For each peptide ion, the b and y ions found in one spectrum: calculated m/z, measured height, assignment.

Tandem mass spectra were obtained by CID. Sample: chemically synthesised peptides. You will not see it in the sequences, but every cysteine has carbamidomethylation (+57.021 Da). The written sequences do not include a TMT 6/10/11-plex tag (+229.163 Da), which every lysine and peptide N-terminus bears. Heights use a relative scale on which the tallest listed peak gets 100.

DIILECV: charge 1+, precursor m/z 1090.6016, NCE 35
(345.20 19.0%) "b1"
(458.28 35.0%) "b2"
(571.37 66.0%) "b3"
(684.45 60.0%) "b4"
(813.49 100.0%) "b5"
(973.52 44.0%) "b6"

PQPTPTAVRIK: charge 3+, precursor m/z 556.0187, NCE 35
(188.64 4.2%) "y1^2+"
(323.23 2.8%) "y3^2+"
(327.22 4.2%) "b1"
(372.77 2.8%) "y4^2+"
(376.28 48.6%) "y1"
(408.29 11.1%) "y5^2+"
(455.28 52.8%) "b2"
(458.81 2.8%) "y6^2+"
(489.36 52.8%) "y2"
(507.34 23.6%) "y7^2+"
(589.35 47.2%) "b9^2+"
(606.39 100.0%) "y9^2+"
(645.46 11.1%) "y3"
(653.38 37.5%) "b4"
(670.42 8.3%) "y10^2+"
(744.53 2.8%) "y4"
(815.57 1.4%) "y5"
(851.48 6.9%) "b6"
(916.61 1.4%) "y6"
(922.52 13.9%) "b7"
(1013.67 12.5%) "y7"
(1021.59 4.2%) "b8"
(1114.71 2.8%) "y8"
(1211.77 25.0%) "y9"
(1339.83 1.4%) "y10"

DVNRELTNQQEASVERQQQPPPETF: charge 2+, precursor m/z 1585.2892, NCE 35
(590.28 4.0%) "y5"
(687.33 14.0%) "y6"
(714.41 1.0%) "b4"
(843.45 2.0%) "b5"
(956.54 1.0%) "b6"
(1050.04 2.0%) "b16^2+"
(1057.00 2.0%) "y18^2+"
(1114.07 1.0%) "b17^2+"
(1164.07 3.0%) "y20^2+"
(1171.63 4.0%) "b8"
(1178.10 7.0%) "b18^2+"
(1227.61 26.0%) "y10"
(1228.59 9.0%) "y21^2+"
(1242.13 13.0%) "b19^2+"
(1290.65 2.0%) "b20^2+"
(1299.69 2.0%) "b9"
(1306.64 4.0%) "y22^2+"
(1356.65 2.0%) "y11"
(1363.66 1.0%) "y23^2+"
(1387.70 1.0%) "b22^2+"
(1413.19 100.0%) "y24^2+"
(1427.74 3.0%) "b10"
(1452.23 19.0%) "b23^2+"
(1455.72 3.0%) "y12"
(1502.75 6.0%) "b24^2+"
(1542.75 3.0%) "y13"
(1556.79 9.0%) "b11"
(1613.79 12.0%) "y14"
(1627.82 1.0%) "b12"
(1742.83 1.0%) "y15"
(1813.92 2.0%) "b14"
(1942.97 11.0%) "b15"
(1998.95 1.0%) "y17"

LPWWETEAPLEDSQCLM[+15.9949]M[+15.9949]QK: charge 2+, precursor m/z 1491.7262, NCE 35
(626.39 9.1%) "b3"
(812.47 13.6%) "b4"
(941.51 31.8%) "b5"
(1042.56 13.6%) "b6"
(1071.52 9.1%) "y6"
(1171.60 72.7%) "b7"
(1242.64 100.0%) "b8"
(1286.61 31.8%) "y8"
(1320.60 18.2%) "y19^2+"
(1401.64 13.6%) "y9"
(1452.77 9.1%) "b10"
(1581.82 13.6%) "b11"
(1696.84 54.5%) "b12"
(1740.82 50.0%) "y12"
(1811.85 22.7%) "y13"
(1911.93 4.5%) "b14"

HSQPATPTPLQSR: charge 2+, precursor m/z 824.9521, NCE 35
(367.23 18.0%) "b1"
(390.21 5.0%) "y3"
(426.23 3.0%) "b6^2+"
(454.26 15.0%) "b2"
(474.76 2.0%) "b7^2+"
(534.30 2.0%) "y10^2+"
(582.32 55.0%) "b3"
(600.35 12.0%) "y5"
(630.35 1.0%) "b10^2+"
(679.37 4.0%) "b4"
(694.38 1.0%) "b11^2+"
(701.39 2.0%) "y6"
(737.90 3.0%) "b12^2+"
(750.41 16.0%) "b5"
(798.45 37.0%) "y7"
(851.46 17.0%) "b6"
(899.49 10.0%) "y8"
(970.53 4.0%) "y9"
(1049.56 15.0%) "b8"
(1067.58 100.0%) "y10"
(1195.64 13.0%) "y11"
(1259.69 7.0%) "b10"
(1282.68 37.0%) "y12"
(1387.75 2.0%) "b11"
(1474.79 4.0%) "b12"

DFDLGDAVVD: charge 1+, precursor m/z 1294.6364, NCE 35
(492.27 4.8%) "b2"
(607.29 66.7%) "b3"
(720.38 19.0%) "b4"
(777.40 7.1%) "b5"
(892.42 100.0%) "b6"
(963.46 50.0%) "b7"
(1062.53 42.8%) "b8"
(1161.60 28.6%) "b9"

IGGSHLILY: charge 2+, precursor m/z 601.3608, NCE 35
(295.17 4.0%) "y2"
(341.20 16.0%) "b5^2+"
(397.74 69.0%) "b6^2+"
(408.25 1.0%) "y3"
(454.28 100.0%) "b7^2+"
(510.82 78.0%) "b8^2+"
(521.33 1.0%) "y4"
(544.33 4.0%) "b4"
(681.39 6.0%) "b5"
(794.47 9.0%) "b6"
(907.56 7.0%) "b7"